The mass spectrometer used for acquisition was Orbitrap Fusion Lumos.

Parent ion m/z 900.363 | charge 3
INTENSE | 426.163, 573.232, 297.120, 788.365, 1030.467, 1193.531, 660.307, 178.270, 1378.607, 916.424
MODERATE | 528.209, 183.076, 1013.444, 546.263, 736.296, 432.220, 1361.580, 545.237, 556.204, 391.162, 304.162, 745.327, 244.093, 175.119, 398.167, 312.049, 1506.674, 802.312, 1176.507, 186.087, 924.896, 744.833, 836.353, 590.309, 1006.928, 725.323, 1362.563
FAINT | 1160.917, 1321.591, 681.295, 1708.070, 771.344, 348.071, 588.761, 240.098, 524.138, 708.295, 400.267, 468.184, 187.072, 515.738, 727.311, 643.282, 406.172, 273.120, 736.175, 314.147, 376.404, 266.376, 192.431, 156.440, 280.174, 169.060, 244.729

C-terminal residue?
R (arginine).

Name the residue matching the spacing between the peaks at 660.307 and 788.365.
Gap of 128.058 observed, consistent with residue mass 128.059 for glutamine (Q).

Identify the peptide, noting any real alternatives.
{"(+42.01)-S(+79.97)ANEFYSSGQQGQYNQQNNQER": "confident"}

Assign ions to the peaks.
y1 (175.119); b2-H3PO4 (183.076); int(AN) (186.087); int(NE) (244.093); int(SGQ) (273.120); b3-H3PO4 (297.120); y2 (304.162); int(GQQ) (314.147); int(NEF) (391.162); int(FYS) (398.167); int(QYN) (406.172); b4-H3PO4 (426.163); y3 (432.220); y8^2+ (515.738); b4 (524.138); y4 (546.263); b5-H3PO4 (573.232); y9-NH3^2+ (588.761); y5-NH3 (643.282); y5 (660.307); y11-NH3^2+ (681.295); b6-H3PO4 (736.296); y12-H2O^2+ (744.833); y12-NH3^2+ (745.327); y6-NH3 (771.344); y6 (788.365); y7 (916.424); y16-NH3^2+ (924.896); y8-NH3 (1013.444); y8 (1030.467); y9-NH3 (1176.507); y9 (1193.531); y10 (1321.591); y11-NH3 (1361.580); y11-NH3 13C (1362.563); y11 (1378.607); y12 (1506.674)

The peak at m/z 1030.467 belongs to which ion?
Ion: y8. m/z: 1030.467. Corresponds to the last 8 residues (NQQNNQER), charge 1+.

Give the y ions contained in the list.
y1, y2, y3, y4, y5, y6, y7, y8, y9, y10, y11 and y12.

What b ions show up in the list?
b4.